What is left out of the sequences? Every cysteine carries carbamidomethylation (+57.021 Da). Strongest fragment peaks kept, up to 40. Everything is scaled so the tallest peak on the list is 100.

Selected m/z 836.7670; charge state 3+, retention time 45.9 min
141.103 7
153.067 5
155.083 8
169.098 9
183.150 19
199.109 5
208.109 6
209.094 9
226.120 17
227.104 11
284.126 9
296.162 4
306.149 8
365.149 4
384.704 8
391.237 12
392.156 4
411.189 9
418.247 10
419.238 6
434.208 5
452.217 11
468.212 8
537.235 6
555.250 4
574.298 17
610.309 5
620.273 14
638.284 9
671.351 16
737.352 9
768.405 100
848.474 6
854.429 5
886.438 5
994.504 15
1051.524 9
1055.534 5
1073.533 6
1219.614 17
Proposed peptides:
1) QPPLPPTDGSTVVPAGPEPPPQSSR, probability 90%
Modified residues: none
Monoisotopic mass: 2507.2656 Da
Precursor mass error: +5.4 ppm
Bond coverage: 7 of 24
Organism: Homo sapiens
Precursor neutral mass: 2507.279 Da
Residues the ladder does not order: Q1-P2, P3-V13, P14-A15, P17-E18, P21-R25
Marked peaks:
141.103 7 internal PA-28
153.067 5 n/a
155.083 8 internal GP
169.098 9 internal PA
183.150 19 n/a
199.109 5 internal PT
208.109 6 b2-18
209.094 9 b2-17
226.120 17 b2
227.104 11 internal PE
284.126 9 internal GPE
296.162 4 internal PPT
306.149 8 b3-17
365.149 4 n/a
384.704 8 y7^2
391.237 12 n/a
392.156 4 n/a
411.189 9 internal PPTD
418.247 10 b4-18
419.238 6 n/a
434.208 5 n/a
452.217 11 internal PAGPE
468.212 8 internal PPTDG
537.235 6 n/a
555.250 4 n/a
574.298 17 y5
610.309 5 y12^2
620.273 14 n/a
638.284 9 n/a
671.351 16 y6
737.352 9 n/a
768.405 100 y7
848.474 6 n/a
854.429 5 n/a
886.438 5 b9-17
994.504 15 y9
1051.524 9 y10
1055.534 5 n/a
1073.533 6 b11-18
1219.614 17 y12

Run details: Organism(s): Homo sapiens. Fragmentation | HCD.